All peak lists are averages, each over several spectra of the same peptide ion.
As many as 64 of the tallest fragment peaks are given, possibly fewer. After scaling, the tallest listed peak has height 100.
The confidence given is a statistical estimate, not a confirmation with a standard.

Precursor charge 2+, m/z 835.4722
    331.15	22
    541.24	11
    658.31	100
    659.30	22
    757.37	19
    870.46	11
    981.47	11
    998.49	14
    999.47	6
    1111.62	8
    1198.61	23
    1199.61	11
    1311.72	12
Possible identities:
1) STGIISIQLVPGDELK (prob. 0.90)
Elemental formula: C74H128N18O25 | Intensity explained: 100%
Fragment matches: 658.31 [y6], 757.37 [y7], 870.46 [y8], 998.49 [y9], 1111.62 [y10], 1198.61 [y11], 1311.72 [y12], 981.47 [y9-17], 541.24 [b6-18], 331.15 [a4], 659.30 [y6 M+1], 999.47 [y9 M+1], 1199.61 [y11 M+1]

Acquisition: The sample was prepared from Zea mays. Fragment ions were generated by HCD. Low-resolution MS/MS; allow 0.5 m/z on fragment masses.